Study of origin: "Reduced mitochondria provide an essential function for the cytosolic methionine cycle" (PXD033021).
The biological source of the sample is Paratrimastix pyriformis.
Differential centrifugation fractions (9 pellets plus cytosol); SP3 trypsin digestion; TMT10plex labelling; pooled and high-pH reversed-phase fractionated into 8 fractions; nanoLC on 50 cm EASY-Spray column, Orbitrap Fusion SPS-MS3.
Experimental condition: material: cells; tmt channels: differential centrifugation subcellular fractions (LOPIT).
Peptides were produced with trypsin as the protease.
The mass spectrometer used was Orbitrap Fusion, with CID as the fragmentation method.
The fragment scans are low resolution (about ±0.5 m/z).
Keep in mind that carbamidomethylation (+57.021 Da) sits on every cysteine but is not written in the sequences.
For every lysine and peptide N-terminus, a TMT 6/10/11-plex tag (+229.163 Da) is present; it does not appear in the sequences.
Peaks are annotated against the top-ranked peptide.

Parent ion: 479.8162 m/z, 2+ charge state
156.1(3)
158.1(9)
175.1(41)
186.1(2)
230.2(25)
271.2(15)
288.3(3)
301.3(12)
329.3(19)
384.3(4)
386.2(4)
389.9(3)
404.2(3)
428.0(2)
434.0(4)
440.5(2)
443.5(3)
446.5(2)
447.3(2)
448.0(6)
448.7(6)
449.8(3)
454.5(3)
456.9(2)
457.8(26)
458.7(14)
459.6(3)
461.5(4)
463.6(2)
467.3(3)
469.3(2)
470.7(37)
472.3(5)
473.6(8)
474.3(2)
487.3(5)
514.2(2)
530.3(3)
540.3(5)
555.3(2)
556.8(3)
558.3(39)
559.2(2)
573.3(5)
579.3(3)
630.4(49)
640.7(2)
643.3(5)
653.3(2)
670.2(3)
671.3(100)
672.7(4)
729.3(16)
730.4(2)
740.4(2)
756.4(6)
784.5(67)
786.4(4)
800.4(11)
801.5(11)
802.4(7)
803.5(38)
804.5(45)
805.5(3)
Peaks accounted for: 158.1: y1-NH3, 175.1: y1, 271.2: y2-NH3, 288.3: y2, 301.3: a1, 329.3: b1, 384.3: y3-NH3, 386.2: b2, 469.3: b3-H2O, 470.7: prec-H2O^2+, 472.3: y4, 487.3: b3, 540.3: b4-H2O, 555.3: y5-H2O, 558.3: b4, 559.2: b4 iso1, 630.4: y6, 653.3: b5-H2O, 671.3: b5, 784.5: b6
Peptide call: VGTALLR (prob. 99%)
Elemental formula: C40[13C]4H80N11[15N]O11; Calculated mass: 957.6174 Da; Cleavages seen: 6 of 6; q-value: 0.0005; Organism: Paratrimastix pyriformis; Observed mass: 957.618 Da